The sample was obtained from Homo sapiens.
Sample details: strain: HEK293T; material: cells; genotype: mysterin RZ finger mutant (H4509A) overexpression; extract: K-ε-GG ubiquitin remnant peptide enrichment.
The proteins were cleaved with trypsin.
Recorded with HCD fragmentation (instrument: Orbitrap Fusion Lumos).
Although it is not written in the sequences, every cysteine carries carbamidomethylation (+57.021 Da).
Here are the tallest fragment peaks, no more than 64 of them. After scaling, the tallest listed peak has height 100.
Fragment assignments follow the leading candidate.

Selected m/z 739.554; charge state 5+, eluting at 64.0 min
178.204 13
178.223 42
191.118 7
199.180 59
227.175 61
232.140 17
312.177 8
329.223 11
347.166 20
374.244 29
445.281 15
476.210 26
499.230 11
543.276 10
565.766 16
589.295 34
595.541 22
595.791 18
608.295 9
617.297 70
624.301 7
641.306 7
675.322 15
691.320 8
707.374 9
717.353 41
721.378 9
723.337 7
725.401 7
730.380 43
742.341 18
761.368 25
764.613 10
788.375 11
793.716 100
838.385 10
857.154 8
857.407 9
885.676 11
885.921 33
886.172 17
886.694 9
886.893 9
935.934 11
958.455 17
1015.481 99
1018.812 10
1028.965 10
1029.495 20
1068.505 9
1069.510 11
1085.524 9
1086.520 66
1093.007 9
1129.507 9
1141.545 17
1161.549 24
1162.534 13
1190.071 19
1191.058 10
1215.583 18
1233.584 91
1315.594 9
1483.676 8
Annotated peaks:
- y2, 312.177
- y15 3+, 624.301
- y5, 691.320
- y12 2+, 742.341
- y19 3+, 761.368
- y20 3+, 793.716
- y6, 838.385
- y15 2+, 935.934
- y18 2+, 1093.007
- y9, 1129.507
- y19 2+, 1141.545
- y20 2+, 1190.071
- b11, 1315.594
- y12, 1483.676
Leading candidate: GPPPEYPFK(+114.04)GMPPQSVVCKPQEPGHFYSEHR (prob. 90%)
Mods: a diglycine remnant of ubiquitin on K9 | Chemical formula: C167H241N45O47S2 | Calculated monoisotopic mass: 3692.7293 Da | Bond coverage: 9 of 30 | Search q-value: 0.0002 | Species: Homo sapiens | Order not fixed by the main ion series: G1-M11, Q14-V16, V17-K19, P20-E22, P23-H25, Y27-E29, H30-R31